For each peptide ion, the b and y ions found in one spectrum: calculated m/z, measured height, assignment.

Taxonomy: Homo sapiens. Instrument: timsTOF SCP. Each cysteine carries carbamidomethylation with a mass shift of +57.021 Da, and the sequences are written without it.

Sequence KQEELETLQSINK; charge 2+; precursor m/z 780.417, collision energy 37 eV
261.156 553 y2
386.203 999 b3
461.272 772 y4
589.330 303 y5
628.330 469 b5
757.373 356 b6
803.462 469 y7
858.420 189 b7
932.505 424 y8
971.504 787 b8

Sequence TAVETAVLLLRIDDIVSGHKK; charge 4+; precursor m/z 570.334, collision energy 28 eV
272.160 515 b3
401.203 466 b4
502.251 612 b5
556.309 472 y10 2+
556.320 375 y5
584.358 54 b11 2+
655.389 612 y6
747.444 593 y13 2+
803.986 502 y14 2+
853.520 678 y15 2+
883.500 363 y8
889.038 369 y16 2+
898.524 999 b9
1004.083 811 y18 2+

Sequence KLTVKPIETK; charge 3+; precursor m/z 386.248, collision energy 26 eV
248.160 818 y2
294.174 999 y5 2+
358.221 545 y6 2+
377.203 689 y3
442.302 613 b4
490.287 711 y4
570.397 356 b5
587.340 863 y5
715.435 553 y6
814.503 636 y7

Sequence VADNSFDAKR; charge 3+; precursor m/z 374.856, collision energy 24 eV
286.140 271 b3
303.214 387 y2
318.677 999 y5 2+
362.193 239 y6 2+
374.251 567 y3
419.214 928 y7 2+
476.728 973 y8 2+
489.278 819 y4
512.246 161 y9 2+
634.283 116 b6
636.346 658 y5
723.378 941 y6
837.421 148 y7
952.448 284 y8

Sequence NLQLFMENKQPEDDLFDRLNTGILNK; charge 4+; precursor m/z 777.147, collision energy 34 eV
228.134 544 b2
261.156 480 y2
356.193 999 b3
374.240 514 y3
469.277 435 b4
514.814 599 y9 2+
616.345 163 b5
645.393 425 y6
645.862 638 y11 2+
672.342 371 b11 2+
702.404 668 y12 2+
747.386 114 b6
759.436 509 y7
759.917 94 y13 2+
817.431 430 y14 2+
876.428 435 b7
881.952 579 y15 2+
930.479 495 y16 2+
1180.098 351 y20 2+

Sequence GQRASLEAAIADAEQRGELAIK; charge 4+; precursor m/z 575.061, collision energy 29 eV
260.197 230 y2
371.696 637 b7 2+
407.214 503 b8 2+
413.226 500 b4
442.733 999 b9 2+
444.318 370 y4
500.258 399 b5
557.814 512 y10 2+
613.342 419 b6
615.328 814 y11 2+
630.382 149 y6
650.846 491 y12 2+
707.388 665 y13 2+
742.384 568 b7
742.907 423 y14 2+
778.426 125 y15 2+
813.421 375 b8
884.458 250 b9
914.542 354 y8
1043.584 238 y9

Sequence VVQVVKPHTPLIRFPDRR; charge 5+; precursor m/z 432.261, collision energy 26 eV
327.203 426 b3
331.220 685 y2
345.688 594 y5 2+
536.822 999 y8 2+
543.300 713 y4
585.349 650 y9 2+
635.873 776 y10 2+
656.411 412 b12 2+
704.402 433 y11 2+
752.928 776 y12 2+
816.976 307 y13 2+
846.469 370 y6

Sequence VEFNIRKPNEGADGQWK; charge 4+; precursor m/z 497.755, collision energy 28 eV
333.192 627 y2
461.251 454 y3
490.230 627 b4
518.272 768 y4
633.299 371 y5
704.336 405 y6
761.358 900 y7
806.913 999 y14 2+
890.400 586 y8

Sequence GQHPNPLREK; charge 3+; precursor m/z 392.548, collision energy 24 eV
276.155 241 y2
323.146 391 b3
427.248 436 y7 2+
432.257 307 y3
495.778 235 y8 2+
534.242 280 b5
545.341 175 y4
642.393 999 y5
756.436 75 y6
853.489 271 y7

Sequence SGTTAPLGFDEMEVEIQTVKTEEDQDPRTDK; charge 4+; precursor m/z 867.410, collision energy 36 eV
347.156 720 b4
418.193 911 b5
616.341 529 y5
628.330 683 b7
731.344 903 y12 2+
831.402 779 y14 2+
859.427 999 y7
947.447 786 b10
1016.495 272 y17 2+
1066.029 272 y18 2+
1130.551 764 y19 2+
1690.296 66 y30 2+